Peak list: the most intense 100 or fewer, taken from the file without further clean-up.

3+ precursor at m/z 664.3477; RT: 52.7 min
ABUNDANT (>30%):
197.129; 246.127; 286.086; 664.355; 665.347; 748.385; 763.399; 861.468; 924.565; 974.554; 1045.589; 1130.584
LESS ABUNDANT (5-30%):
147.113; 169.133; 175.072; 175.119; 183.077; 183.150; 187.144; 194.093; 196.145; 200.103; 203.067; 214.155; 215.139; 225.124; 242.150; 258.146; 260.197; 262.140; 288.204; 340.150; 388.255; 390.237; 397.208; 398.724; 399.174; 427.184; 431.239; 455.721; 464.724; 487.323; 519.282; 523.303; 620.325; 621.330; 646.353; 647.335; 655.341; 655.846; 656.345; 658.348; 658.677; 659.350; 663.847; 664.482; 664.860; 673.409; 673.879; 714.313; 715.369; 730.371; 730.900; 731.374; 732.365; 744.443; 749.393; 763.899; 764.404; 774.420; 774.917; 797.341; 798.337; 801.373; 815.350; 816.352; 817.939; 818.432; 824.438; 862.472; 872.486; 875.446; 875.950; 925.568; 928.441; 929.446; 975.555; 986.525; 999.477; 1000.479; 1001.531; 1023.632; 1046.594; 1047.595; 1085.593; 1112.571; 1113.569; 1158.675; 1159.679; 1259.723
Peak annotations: 147.113 [y1]; 262.140 [y2]; 390.237 [y3]; 519.282 [y4]; 620.325 [y5]; 748.385 [y6]; 861.468 [y7]; 431.239 [y7(2+)]; 974.554 [y8]; 1045.589 [y9]; 523.303 [y9(2+)]; 1158.675 [y10]; 1259.723 [y11]; 673.879 [y12(2+)]; 730.900 [y13(2+)]; 774.420 [y14(2+)]; 817.939 [y15(2+)]; 875.446 [y16(2+)]; 242.150 [b2]; 1130.584 [b11]; 730.371 [y6-H2O]; 225.124 [b2-NH3]; 340.150 [b3-NH3]; 427.184 [b4-NH3]; 714.313 [b7-H2O]; 815.350 [b8-H2O]; 928.441 [b9-H2O]; 999.477 [b10-H2O]; 1112.571 [b11-H2O]; 214.155 [a2]; 658.348 [parent-H2O(3+)]; 175.072 [int SS]; 187.144 [int TI-CO]; 197.129 [int TI-H2O]; 203.067 [int DS]; 215.139 [int TI]; 258.146 [int EK]; 621.330 [y5+i]; 658.677 [parent-H2O(3+)+i]; 749.393 [y6+i]; 774.917 [y14(2+)+i]; 816.352 [b8-H2O+i]; 862.472 [y7+i]; 875.950 [y16(2+)+i]; 929.446 [b9-H2O+i]; 975.555 [y8+i]; 1000.479 [b10-H2O+i]; 1046.594 [y9+i]; 1047.595 [y9+2i]; 1113.569 [b11-H2O+i]; 1159.679 [y10+i]
Peptide: QLDSSNSTIAILQTEKDK
Assignment confidence: 99%
Mods: none; Formula: C83H143N23O33; Matched intensity: 51%; Bond coverage: 16 of 17; Source protein: General vesicular transport factor p115 (Uso1, Q9Z1Z0); Taxon: Mus musculus
Likely also present: AQEEQAWVQLK, 2+, precursor 665.34. Ions: 200.103 [b2]; 260.197 [y2]; 388.255 [y3]; 487.323 [y4]; 673.409 [y5]; 744.443 [y6]

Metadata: Organism: Mus musculus. Protease used: trypsin. The method of fragmentation was HCD.